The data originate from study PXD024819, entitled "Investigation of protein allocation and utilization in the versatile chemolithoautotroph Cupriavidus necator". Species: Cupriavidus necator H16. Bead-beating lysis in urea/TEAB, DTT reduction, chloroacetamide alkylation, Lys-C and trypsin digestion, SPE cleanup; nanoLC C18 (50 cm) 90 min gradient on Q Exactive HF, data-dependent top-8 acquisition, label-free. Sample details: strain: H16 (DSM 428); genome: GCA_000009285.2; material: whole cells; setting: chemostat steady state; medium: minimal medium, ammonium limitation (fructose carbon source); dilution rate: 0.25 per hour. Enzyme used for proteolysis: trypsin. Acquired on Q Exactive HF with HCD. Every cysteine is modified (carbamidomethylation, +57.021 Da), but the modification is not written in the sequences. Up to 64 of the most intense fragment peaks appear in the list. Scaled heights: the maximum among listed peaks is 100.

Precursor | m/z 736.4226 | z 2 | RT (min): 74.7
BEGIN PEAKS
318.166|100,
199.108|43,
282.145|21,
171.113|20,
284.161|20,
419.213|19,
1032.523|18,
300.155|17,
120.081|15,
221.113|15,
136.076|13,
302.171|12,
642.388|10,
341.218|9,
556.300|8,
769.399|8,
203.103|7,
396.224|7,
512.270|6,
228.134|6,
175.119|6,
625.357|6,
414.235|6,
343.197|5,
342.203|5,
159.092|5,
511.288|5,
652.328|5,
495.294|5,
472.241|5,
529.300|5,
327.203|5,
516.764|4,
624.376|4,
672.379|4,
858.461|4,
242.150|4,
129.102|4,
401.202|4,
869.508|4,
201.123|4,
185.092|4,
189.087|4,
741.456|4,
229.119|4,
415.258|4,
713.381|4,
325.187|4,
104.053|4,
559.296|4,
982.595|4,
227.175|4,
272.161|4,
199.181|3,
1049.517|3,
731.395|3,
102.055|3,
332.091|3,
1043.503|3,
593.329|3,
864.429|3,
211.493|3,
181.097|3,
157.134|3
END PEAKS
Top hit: STLLNLVAGLATPTT
Reliability: high
Modified residues: none | Formula: C65H114N16O22 | Precursor error: +0.9 ppm | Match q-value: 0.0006 | Source protein: ABC transporter ATP-binding protein (H16_A0357, Q0KER3) | Precursor neutral mass: 1470.831 Da | Cleavage: one end was not made by the enzyme
Marked peaks:
y1-H2O: 102.06
internal VA: 171.11
internal TP-H2O: 181.10
b2: 189.09
internal TP: 199.11
internal LL-CO: 199.18
y2-H2O: 203.10
y2: 221.11
internal LL: 227.18
internal LN: 228.13
internal AGL: 242.15
b3-H2O: 284.16
y3-H2O: 300.16
b3: 302.17
y3: 318.17
internal NLV: 327.20
internal LLN: 341.22
internal GLAT: 343.20
y4-H2O: 401.20
b4: 415.26
y4: 419.21
y5-H2O: 472.24
b5-H2O: 511.29
b5-NH3: 512.27
b5: 529.30
b6-H2O: 624.38
b6-NH3: 625.36
b6: 642.39
y8-H2O: 713.38
y8: 731.40
b7: 741.46
b9: 869.51
b10: 982.60